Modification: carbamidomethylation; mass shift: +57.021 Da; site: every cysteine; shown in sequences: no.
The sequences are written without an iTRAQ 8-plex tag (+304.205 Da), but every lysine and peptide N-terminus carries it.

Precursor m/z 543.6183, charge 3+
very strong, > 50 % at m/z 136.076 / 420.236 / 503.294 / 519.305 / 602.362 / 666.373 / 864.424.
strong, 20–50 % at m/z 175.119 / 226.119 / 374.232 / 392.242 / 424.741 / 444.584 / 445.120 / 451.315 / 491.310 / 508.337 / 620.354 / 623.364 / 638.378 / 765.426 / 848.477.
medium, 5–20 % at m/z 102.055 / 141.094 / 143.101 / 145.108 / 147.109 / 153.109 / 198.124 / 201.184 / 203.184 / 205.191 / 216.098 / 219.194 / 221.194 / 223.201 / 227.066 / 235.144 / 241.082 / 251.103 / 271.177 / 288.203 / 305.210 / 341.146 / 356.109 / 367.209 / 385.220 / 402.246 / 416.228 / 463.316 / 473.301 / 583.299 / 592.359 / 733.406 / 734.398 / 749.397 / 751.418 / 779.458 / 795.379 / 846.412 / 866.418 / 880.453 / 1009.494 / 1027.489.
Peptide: SVEEDYVTNIR (almost certain)
Modifications: only the fixed ones
Formula: C63[13C]7H113N18[15N]O25
Calculated mass: 1627.8360 Da
Error: -1.8 ppm
Matched intensity: 44%
Bonds covered: 10 of 10
Protein: DnaJ homolog subfamily B member 14 (Dnajb14, A6HW09)
Protein positions: 317-327
Precursor neutral mass: 1627.833 Da
Marked peaks:
136.076  imm(Y)
503.294  y4
602.362  y5
864.424  b5
392.242  b1
491.310  b2
620.354  b3
765.426  y6
175.119  y1
102.055  imm(E)
880.453  y7
473.301  b2-H2O
402.246  y3
305.210  whole tag
749.397  b4
463.316  a2
216.098  int TN
288.203  y2
271.177  y2-NH3
1009.494  y8
1027.489  b6
385.220  y3-NH3
592.359  a3
846.412  b5-H2O

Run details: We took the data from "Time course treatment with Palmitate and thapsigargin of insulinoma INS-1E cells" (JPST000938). The analysed material came from Rattus rattus. The sample: material: INS-1E insulinoma cells; strain: INS-1E. The proteins were cleaved with trypsin. Mass spectrometer: LTQ Orbitrap Velos. Fragmentation method: HCD.